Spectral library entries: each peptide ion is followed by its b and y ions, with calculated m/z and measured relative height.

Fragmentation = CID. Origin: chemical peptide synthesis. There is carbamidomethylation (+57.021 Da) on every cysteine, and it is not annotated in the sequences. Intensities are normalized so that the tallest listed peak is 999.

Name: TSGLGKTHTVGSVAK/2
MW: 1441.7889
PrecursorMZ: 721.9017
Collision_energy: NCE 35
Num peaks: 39
218.150 95 y2
246.108 138 b3
317.218 64 y3
323.182 12 b7(2+)
331.198 146 y7(2+)
359.193 125 b4
404.250 86 y4
416.214 95 b5
442.235 30 b9(2+)
450.251 54 y9(2+)
461.272 346 y5
491.769 34 b10(2+)
514.298 115 y10(2+)
520.280 30 b11(2+)
542.809 175 y11(2+)
544.309 200 b6
560.340 330 y6
563.796 94 b12(2+)
599.351 516 y12(2+)
613.330 360 b13(2+)
627.862 928 y13(2+)
645.357 227 b7
648.849 687 b14(2+)
661.388 392 y7
671.378 262 y14(2+)
782.416 148 b8
798.447 491 y8
883.463 125 b9
899.495 999 y9
982.532 321 b10
1027.589 210 y10
1039.553 78 b11
1084.611 490 y11
1126.585 119 b12
1197.695 52 y12
1225.654 377 b13
1254.716 23 y13
1296.691 185 b14
1341.749 7 y14

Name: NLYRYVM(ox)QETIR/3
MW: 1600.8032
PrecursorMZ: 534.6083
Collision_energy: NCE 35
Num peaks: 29
175.119 6 y1
195.129 1 y3(2+)
228.134 71 b2
274.153 1 b4(2+)
288.203 7 y2
323.680 7 y5(2+)
389.251 44 y3
391.198 45 b3
397.197 41 y6(2+)
405.219 20 b6(2+)
478.737 50 b7(2+)
518.293 40 y4
542.766 5 b8(2+)
547.299 4 b4
606.314 72 y9(2+)
607.287 55 b9(2+)
646.352 55 y5
657.811 6 b10(2+)
687.845 999 y10(2+)
710.362 9 b5
714.353 4 b11(2+)
744.387 23 y11(2+)
793.387 40 y6
809.430 15 b6
892.456 2 y7
956.466 5 b7
1055.519 1 y8
1084.524 1 b8
1314.615 1 b10

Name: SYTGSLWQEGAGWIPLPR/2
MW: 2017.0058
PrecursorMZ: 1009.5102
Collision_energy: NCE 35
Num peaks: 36
352.150 6 b3
385.256 15 y3
409.172 2 b4
482.309 999 y4
483.780 235 y9(2+)
496.204 8 b5
548.301 2 y10(2+)
595.393 548 y5
609.288 16 b6
612.330 4 y11(2+)
705.370 4 y12(2+)
761.912 3 y13(2+)
781.472 90 y6
795.367 35 b7
805.428 8 y14(2+)
833.939 27 y15(2+)
838.493 234 y7
909.531 63 y8
923.426 44 b8
966.552 195 y9
1052.468 50 b9
1095.595 155 y10
1109.490 16 b10
1180.527 84 b11
1223.653 178 y11
1237.548 31 b12
1409.732 187 y12
1423.628 260 b13
1522.817 34 y13
1536.712 586 b14
1609.849 10 y14
1633.765 9 b15
1666.870 6 y15
1746.849 133 b16
1767.918 1 y16
1843.901 14 b17

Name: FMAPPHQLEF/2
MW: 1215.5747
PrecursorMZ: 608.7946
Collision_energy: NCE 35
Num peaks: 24
279.116 56 b2
295.129 26 y2
337.169 4 y5(2+)
341.163 17 b6(2+)
350.153 11 b3
385.695 19 y6(2+)
405.192 38 b7(2+)
408.213 25 y3
434.222 17 y7(2+)
447.206 85 b4
461.734 97 b8(2+)
526.255 999 b9(2+)
535.260 339 y9(2+)
536.271 44 y4
544.259 99 b5
673.330 12 y5
681.318 29 b6
770.383 3 y6
809.376 14 b7
867.436 13 y7
922.460 64 b8
938.473 33 y8
1051.503 118 b9
1069.514 11 y9

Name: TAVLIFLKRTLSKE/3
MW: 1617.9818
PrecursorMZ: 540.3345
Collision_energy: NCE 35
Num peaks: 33
173.092 130 b2
182.097 1 y3(2+)
272.160 132 b3
276.155 9 y2
289.163 1 y5(2+)
363.187 15 y3
367.214 54 y6(2+)
385.245 59 b4
431.261 1 y7(2+)
476.271 10 y4
487.803 82 y8(2+)
498.329 28 b5
561.338 413 y9(2+)
572.366 4 b10(2+)
577.319 35 y5
617.880 532 y10(2+)
628.908 11 b11(2+)
645.397 14 b6
672.424 8 b12(2+)
674.422 999 y11(2+)
733.420 14 y6
736.472 182 b13(2+)
758.481 15 b7
759.474 156 y13(2+)
861.515 11 y7
886.576 4 b8
974.599 11 y8
1042.677 1 b9
1121.668 4 y9
1143.725 1 b10
1234.752 1 y10
1256.809 1 b11
1343.841 1 b12

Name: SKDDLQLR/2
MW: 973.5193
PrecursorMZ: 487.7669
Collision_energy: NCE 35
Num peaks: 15
175.119 103 y1
216.134 151 b2
288.203 57 y2
331.161 84 b3
344.169 19 b6(2+)
380.203 10 y6(2+)
416.262 99 y3
444.251 144 y7(2+)
446.188 134 b4
529.346 223 y4
559.272 20 b5
644.373 236 y5
687.331 40 b6
759.400 999 y6
800.415 83 b7

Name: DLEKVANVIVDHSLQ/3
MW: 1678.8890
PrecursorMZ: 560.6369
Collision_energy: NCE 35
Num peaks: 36
229.118 28 b2
260.160 9 y2
293.166 1 b5(2+)
300.143 1 y5(2+)
347.193 6 y3
349.677 76 y6(2+)
358.161 13 b3
385.706 20 b7(2+)
406.219 189 y7(2+)
435.240 262 b8(2+)
455.753 23 y8(2+)
484.251 19 y4
486.256 15 b4
491.782 265 b9(2+)
512.775 25 y9(2+)
541.316 89 b10(2+)
548.293 125 y10(2+)
585.324 11 b5
597.828 5 y11(2+)
599.278 165 y5
656.361 16 b6
661.875 28 y12(2+)
667.359 22 b12(2+)
698.347 867 y6
710.875 53 b13(2+)
726.396 194 y13(2+)
767.417 999 b14(2+)
770.404 146 b7
811.431 174 y7
869.473 515 b8
910.499 5 y8
982.557 55 b9
1024.542 1 y9
1081.625 1 b10
1196.652 1 b11
1420.743 1 b13

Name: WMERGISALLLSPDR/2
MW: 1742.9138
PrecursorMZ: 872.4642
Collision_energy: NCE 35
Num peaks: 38
290.146 35 y2
318.127 38 b2
387.199 149 y3
407.245 7 y7(2+)
442.764 20 y8(2+)
447.170 29 b3
466.226 26 b8(2+)
474.231 201 y4
486.280 20 y9(2+)
522.768 24 b9(2+)
571.332 21 y11(2+)
579.310 33 b10(2+)
587.315 207 y5
603.271 217 b4
649.383 986 y12(2+)
660.292 37 b5
679.368 26 b12(2+)
700.399 243 y6
713.904 70 y13(2+)
773.376 79 b6
779.424 131 y14(2+)
785.408 30 b14(2+)
813.483 174 y7
860.408 62 b7
884.520 126 y8
931.445 74 b8
971.552 339 y9
1044.530 186 b9
1084.636 119 y10
1141.658 745 y11
1157.614 244 b10
1270.698 379 b11
1297.759 5 y12
1357.730 281 b12
1426.801 3 y13
1454.782 6 b13
1557.842 5 y14
1569.809 999 b14